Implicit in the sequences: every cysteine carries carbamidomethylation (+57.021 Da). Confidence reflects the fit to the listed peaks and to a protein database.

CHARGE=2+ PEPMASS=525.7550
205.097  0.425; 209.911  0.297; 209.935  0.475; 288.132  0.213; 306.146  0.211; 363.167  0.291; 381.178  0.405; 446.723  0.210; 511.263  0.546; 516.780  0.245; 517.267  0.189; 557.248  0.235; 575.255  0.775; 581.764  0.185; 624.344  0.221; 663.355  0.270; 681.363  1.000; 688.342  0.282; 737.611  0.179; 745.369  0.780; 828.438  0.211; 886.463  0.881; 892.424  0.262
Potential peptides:
1) TGFGIGHSM(ox)K [99%]
PTMs: oxidation on M9 | Elemental formula: C45H71N13O14S | Error: -0.9 ppm | Matched intensity: 69% | Cleavages seen: 5 of 9 | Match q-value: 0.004 | Protein match: Photosystem I P700 chlorophyll a apoprotein A1 (psaA, P17154) | Position in protein: 301-310 | Residues the ladder does not order: T1-G2, G6-H7, S8-K10
Labelled peaks:
381.18	y3
575.26	y5
288.13	y5²⁺
688.34	y6
745.37	y7
892.42	y8
446.72	y8²⁺
306.15	b3
363.17	b4
511.26	y5-CH4SO
557.25	y5-H2O
624.34	y6-CH4SO
681.36	y7-CH4SO
828.44	y8-CH4SO
205.10	int(GF)

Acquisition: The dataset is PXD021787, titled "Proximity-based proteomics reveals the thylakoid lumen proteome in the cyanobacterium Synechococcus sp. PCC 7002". Species in the dataset: Synechococcus sp. and Picosynechococcus sp. PCC 7002. The sample: strain: PCC 7002; material: cells; medium: A+ medium, 37 °C, continuous light; treatment: biotin-phenol 2.5 mM 30 min then H2O2 10 mM 1 min (APEX2 labelling); extract: streptavidin enrichment of biotinylated proteins, on-bead trypsin digest. The protease used was trypsin. Instrument for these spectra: Q Exactive HF-X. Peaks come from MaxQuant's processed lists, in which most multiply charged fragments are given as 1+.